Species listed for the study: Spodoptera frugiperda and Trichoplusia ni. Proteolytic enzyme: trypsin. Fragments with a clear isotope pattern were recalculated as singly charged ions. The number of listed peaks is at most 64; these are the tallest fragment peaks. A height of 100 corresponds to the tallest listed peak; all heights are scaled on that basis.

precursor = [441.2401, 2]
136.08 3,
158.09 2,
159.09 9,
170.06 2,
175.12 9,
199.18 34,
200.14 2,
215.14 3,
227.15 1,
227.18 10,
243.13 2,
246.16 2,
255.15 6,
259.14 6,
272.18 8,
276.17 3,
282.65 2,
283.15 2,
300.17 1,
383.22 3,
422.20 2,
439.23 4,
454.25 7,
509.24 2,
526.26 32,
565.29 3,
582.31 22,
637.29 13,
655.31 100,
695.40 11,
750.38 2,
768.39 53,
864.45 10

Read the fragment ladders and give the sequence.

Precursor m/z 441.2401, charge 2+, neutral mass 880.466 Da.

From the C-terminus, the y series, with water plus one proton (19.018) as its origin:
y1 175.12: +156.10 = R
y2 276.17: +101.05 = T
y3 439.23: +163.06 = Y
y4 526.26: +87.03 = S
y5 655.31: +129.05 = E
y6 768.39: +113.08 = L/I
From the last y ion to the whole peptide (MH+): 113.08 = L/I

The matched peptide is ILESYTR, calculated mass 880.465 Da. The ladders do not distinguish L from I.

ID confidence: confident, 99%
Peaks accounted for: 136.08 (Y immonium), 158.09 (y1-17), 175.12 (y1), 199.18 (a2), 215.14 (int LE-28), 227.18 (b2), 243.13 (int LE), 259.14 (y2-17), 276.17 (y2), 422.20 (y3-17), 439.23 (y3), 509.24 (y4-17), 526.26 (y4), 637.29 (y5-18), 655.31 (y5), 750.38 (y6-18), 768.39 (y6)